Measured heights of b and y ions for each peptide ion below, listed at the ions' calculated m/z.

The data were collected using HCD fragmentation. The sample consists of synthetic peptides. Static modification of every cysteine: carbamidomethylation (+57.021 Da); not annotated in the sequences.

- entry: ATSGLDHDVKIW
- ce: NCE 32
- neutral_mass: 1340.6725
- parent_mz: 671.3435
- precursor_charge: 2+
#m/z,norm. int.,label
173.092,280,b(2)
205.097,699,y(1)
317.146,100,b(4)
318.181,490,y(2)
399.219,60,y(6)(2+)
446.276,190,y(3)
456.732,50,y(7)(2+)
512.757,170,b(10)(2+)
513.274,70,y(8)(2+)
541.785,110,y(9)(2+)
545.257,40,b(6)
545.345,100,y(4)
569.299,509,b(11)(2+)
585.301,260,y(10)(2+)
635.825,110,y(11)(2+)
660.372,50,y(5)
682.315,150,b(7)
797.342,639,b(8)
896.411,999,b(9)
912.457,120,y(7)
1024.506,729,b(10)
1082.563,90,y(9)
1137.590,120,b(11)
1169.595,200,y(10)

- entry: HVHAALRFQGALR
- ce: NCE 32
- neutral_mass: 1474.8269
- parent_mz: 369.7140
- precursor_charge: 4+
#m/z,norm. int.,label
175.119,420,y(1)
187.600,430,b(3)(2+)
223.119,140,b(4)(2+)
237.135,290,b(2)
258.638,50,b(5)(2+)
262.489,40,b(7)(3+)
288.203,130,y(2)
315.180,20,b(6)(2+)
354.198,10,b(9)(3+)
359.240,80,y(3)
373.205,20,b(10)(3+)
374.194,300,b(3)
393.230,20,b(7)(2+)
413.907,90,y(11)(3+)
416.262,260,y(4)
424.248,140,y(7)(2+)
445.231,40,b(4)
466.764,10,b(8)(2+)
480.791,579,y(8)(2+)
516.309,999,y(9)(2+)
530.794,10,b(9)(2+)
544.320,100,y(5)
551.828,529,y(10)(2+)
559.304,40,b(10)(2+)
620.357,20,y(11)(2+)
629.352,20,b(6)
691.389,220,y(6)

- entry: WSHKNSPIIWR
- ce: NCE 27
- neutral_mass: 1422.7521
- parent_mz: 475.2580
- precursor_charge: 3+
#m/z,norm. int.,label
175.119,90,y(1)
237.645,40,y(3)(2+)
274.119,60,b(2)
327.161,10,b(5)(2+)
342.713,390,y(5)(2+)
361.198,300,y(2)
370.677,100,b(6)(2+)
386.229,30,y(6)(2+)
419.204,160,b(7)(2+)
474.282,999,y(3)
475.746,160,b(8)(2+)
507.298,80,y(8)(2+)
532.288,20,b(9)(2+)
539.273,10,b(4)
575.828,330,y(9)(2+)
587.366,350,y(4)
619.344,410,y(10)(2+)
625.327,40,b(10)(2+)
653.315,30,b(5)
684.419,370,y(5)
740.347,100,b(6)
771.451,70,y(6)
837.400,20,b(7)
885.494,120,y(7)
950.484,20,b(8)
1013.589,50,y(8)

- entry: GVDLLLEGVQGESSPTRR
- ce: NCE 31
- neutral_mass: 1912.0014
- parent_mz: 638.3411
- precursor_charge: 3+
#m/z,norm. int.,label
157.097,130,b(2)
175.119,60,y(1)
272.124,300,b(3)
352.196,20,y(6)(2+)
385.208,110,b(4)
445.228,20,y(8)(2+)
498.292,50,b(5)
509.257,40,y(9)(2+)
558.791,40,y(10)(2+)
587.302,410,y(11)(2+)
651.823,470,y(12)(2+)
703.385,20,y(6)
708.365,999,y(13)(2+)
764.908,629,y(14)(2+)
821.450,190,y(15)(2+)
869.952,20,b(17)(2+)
878.963,430,y(16)(2+)
1017.507,10,y(9)

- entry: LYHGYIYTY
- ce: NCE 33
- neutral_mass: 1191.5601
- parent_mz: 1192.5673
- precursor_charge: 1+
#m/z,norm. int.,label
277.155,50,b(2)
283.129,60,y(2)
414.214,809,b(3)
446.192,40,y(3)
471.235,959,b(4)
634.298,999,b(5)
747.382,400,b(6)
910.446,80,b(7)
916.420,70,y(7)

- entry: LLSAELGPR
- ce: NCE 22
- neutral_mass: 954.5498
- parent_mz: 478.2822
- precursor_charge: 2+
#m/z,norm. int.,label
227.175,649,b(2)
272.172,30,y(2)
314.207,70,b(3)
329.193,150,y(3)
365.198,40,y(7)(2+)
421.740,50,y(8)(2+)
442.277,100,y(4)
514.287,30,b(5)
571.320,80,y(5)
627.371,20,b(6)
642.357,90,y(6)
729.389,999,y(7)
842.473,70,y(8)